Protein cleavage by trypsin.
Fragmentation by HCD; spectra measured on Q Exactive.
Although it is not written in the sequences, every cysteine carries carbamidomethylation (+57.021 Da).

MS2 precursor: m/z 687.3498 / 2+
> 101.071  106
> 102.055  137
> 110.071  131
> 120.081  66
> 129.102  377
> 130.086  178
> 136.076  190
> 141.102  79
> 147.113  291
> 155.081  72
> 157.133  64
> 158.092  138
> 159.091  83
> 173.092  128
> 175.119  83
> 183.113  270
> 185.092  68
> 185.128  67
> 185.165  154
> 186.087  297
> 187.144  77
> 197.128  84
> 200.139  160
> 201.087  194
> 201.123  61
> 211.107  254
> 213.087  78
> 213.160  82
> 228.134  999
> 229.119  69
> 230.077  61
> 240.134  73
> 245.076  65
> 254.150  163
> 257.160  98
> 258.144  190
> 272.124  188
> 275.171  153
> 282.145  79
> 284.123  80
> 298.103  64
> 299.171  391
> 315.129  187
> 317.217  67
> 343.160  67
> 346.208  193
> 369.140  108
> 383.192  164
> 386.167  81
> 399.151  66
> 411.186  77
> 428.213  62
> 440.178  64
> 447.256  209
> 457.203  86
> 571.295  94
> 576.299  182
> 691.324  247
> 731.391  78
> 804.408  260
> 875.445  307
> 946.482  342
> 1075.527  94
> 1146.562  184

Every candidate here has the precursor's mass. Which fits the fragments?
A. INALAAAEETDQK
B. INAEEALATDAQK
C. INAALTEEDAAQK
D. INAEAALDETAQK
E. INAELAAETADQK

D, that is, INAEAALDETAQK.

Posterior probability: 0.99
Peaks accounted for:
mz,ion
101.07,imm. Q
102.06,imm. E
129.10,y_1-H2O
130.09,y_1-NH3
147.11,y_1
155.08,int. TA-H2O
157.13,int. AL-CO
158.09,int. NA-CO
173.09,int. TA
185.13,int. AL
186.09,int. NA
200.14,a_2
201.09,int. AE
201.12,int. LD-CO
211.11,b_2-NH3
228.13,b_2
229.12,int. LD
245.08,int. DE
257.16,y_2-H2O
258.14,y_2-NH3
272.12,int. AEA
275.17,y_2
282.15,b_3-NH3
299.17,b_3
315.13,int. NAE
343.16,int. AEAA
346.21,y_3
386.17,int. NAEA
411.19,b_4-NH3
428.21,b_4
447.26,y_4
576.30,y_5
691.32,y_6
804.41,y_7
875.45,y_8
946.48,y_9
1075.53,y_10
1146.56,y_11